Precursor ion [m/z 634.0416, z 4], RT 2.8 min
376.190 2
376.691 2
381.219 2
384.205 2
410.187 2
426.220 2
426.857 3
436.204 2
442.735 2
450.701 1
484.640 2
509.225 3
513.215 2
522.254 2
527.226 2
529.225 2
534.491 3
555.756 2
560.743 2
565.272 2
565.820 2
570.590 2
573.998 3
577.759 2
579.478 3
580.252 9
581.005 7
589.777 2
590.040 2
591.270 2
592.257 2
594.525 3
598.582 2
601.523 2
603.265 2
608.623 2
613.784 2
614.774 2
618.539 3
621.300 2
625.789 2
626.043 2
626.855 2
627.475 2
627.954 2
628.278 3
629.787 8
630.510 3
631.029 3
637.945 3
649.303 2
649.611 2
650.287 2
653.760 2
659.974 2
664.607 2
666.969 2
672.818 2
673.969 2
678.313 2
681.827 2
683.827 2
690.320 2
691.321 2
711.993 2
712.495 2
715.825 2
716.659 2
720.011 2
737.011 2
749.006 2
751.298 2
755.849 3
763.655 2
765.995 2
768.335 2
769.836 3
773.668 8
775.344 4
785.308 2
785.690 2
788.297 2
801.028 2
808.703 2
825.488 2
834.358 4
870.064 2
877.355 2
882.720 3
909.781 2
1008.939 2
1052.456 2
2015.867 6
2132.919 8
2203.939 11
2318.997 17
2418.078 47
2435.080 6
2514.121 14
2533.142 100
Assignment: no confident match
Observed mass: 2532.137 Da

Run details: Sample species: Homo sapiens. Proteins were digested with trypsin. Instrument: timsTOF Pro, CID.